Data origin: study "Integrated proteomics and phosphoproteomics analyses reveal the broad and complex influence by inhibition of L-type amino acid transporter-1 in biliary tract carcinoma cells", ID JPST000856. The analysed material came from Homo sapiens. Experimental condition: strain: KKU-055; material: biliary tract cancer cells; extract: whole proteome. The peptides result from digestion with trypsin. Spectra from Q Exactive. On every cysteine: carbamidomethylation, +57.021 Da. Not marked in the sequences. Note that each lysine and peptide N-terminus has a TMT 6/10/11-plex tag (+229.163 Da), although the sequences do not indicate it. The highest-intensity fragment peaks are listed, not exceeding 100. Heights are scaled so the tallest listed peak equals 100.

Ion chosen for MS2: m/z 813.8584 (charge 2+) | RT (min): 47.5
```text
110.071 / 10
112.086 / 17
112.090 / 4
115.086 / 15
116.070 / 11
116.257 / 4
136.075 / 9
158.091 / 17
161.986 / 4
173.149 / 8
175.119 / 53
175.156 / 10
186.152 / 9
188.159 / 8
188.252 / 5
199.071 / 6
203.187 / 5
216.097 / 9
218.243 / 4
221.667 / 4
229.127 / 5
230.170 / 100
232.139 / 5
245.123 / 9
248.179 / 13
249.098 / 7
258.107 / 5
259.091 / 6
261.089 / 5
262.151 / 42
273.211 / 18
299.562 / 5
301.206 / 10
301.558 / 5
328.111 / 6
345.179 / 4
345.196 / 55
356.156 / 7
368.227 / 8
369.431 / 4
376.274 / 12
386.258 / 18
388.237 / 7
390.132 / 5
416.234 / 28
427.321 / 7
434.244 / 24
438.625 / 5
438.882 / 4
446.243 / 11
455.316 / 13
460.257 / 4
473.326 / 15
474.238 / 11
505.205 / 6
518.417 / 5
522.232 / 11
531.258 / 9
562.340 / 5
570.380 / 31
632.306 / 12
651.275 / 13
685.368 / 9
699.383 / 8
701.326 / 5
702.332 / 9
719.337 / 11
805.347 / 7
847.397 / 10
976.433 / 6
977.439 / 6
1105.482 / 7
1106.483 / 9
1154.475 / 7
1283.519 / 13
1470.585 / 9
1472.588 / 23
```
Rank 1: DEGTSQEEMESR (99%)
Mods: only the fixed ones
Elemental formula: C60[13C]4H104N17[15N]O29S
Monoisotopic mass: 1625.7042 Da
Intensity explained: 47%
Bond coverage: 10 of 11
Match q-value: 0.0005
Source protein: Sestrin-2 (SESN2, P58004)
Precursor neutral mass: 1625.702 Da
Order not shown by the fragments: M9-E10
Matched peaks: 230.170 -> whole tag, 345.196 -> b1, 175.119 -> y1, 262.151 -> y2, 158.091 -> y1-NH3, 112.086 -> immonium R-NH3, 651.275 -> y5, 632.306 -> b4, 474.238 -> b2, 719.337 -> b5, 522.232 -> y4, 446.243 -> a2, 847.397 -> b6, 245.123 -> y2-NH3, 531.258 -> b3, 1106.483 -> b8 isotope, 1105.482 -> b8, 805.347 -> precursor-NH3 2+, 977.439 -> b7 isotope, 976.433 -> b7, 505.205 -> y4-NH3, 701.326 -> b5-H2O, 390.132 -> int. EEM